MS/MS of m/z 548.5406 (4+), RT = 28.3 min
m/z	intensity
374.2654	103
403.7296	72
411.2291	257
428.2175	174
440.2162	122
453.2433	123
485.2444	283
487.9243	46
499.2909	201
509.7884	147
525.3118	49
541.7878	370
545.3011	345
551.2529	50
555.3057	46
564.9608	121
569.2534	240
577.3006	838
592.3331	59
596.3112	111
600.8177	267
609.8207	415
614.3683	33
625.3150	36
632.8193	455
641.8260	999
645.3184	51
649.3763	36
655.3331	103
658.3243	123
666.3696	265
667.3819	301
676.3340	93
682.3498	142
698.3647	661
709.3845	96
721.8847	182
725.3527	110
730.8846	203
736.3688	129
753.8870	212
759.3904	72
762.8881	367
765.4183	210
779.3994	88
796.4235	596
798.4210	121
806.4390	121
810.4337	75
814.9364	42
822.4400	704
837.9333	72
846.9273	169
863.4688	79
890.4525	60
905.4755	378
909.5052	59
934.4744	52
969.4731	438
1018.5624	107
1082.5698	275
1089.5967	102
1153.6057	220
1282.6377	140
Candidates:
  VKPSSPAELEALM(+15.99)GPKEYTK | near certain, 99%
Modifications: oxidation on M13; Formula: C97H159N23O32S; Error: +4.1 ppm; Explained intensity: 80%; Bond coverage: 14 of 19; Order taken from the database: V1-K2, P3-S4, P15-E17, Y18-T19
Fragment ions: 411.2291 y3; 428.2175 y11+++; 440.2162 internal-PSSPA; 453.2433 y8-CH4SO++; 485.2444 y8++; 499.2909 b5; 509.7884 y9-CH4SO++; 541.7878 y9++; 545.3011 y10-CH4SO++; 555.3057 b11++; 564.9608 y15+++; 577.3006 y10++; 632.8193 y11-H2O++; 641.8260 y11++; 649.3763 b7-H2O; 655.3331 y18+++; 666.3696 y12-CH4SO++; 667.3819 b7; 682.3498 b19+++; 698.3647 y12++; 730.8846 y13-CH4SO++; 753.8870 b15-NH3++; 762.8881 y13++; 765.4183 y6; 779.3994 b8-NH3; 796.4235 b8; 798.4210 y14++; 814.9364 y15-CH4SO++; 822.4400 y7; 837.9333 y15-H2O++; 846.9273 y15++; 890.4525 y16++; 905.4755 y8-CH4SO; 909.5052 b9; 969.4731 y8; 1018.5624 y9-CH4SO; 1082.5698 y9; 1089.5967 y10-CH4SO; 1153.6057 y10; 1282.6377 y11

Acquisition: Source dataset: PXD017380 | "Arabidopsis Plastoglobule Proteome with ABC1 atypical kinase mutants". Organism of origin: Arabidopsis thaliana. Sample details: strain: Col-0; time: 2.5 weeks growth; medium: soil, 16 hour photoperiod. Cleaved with trypsin. Instrument | Q Exactive.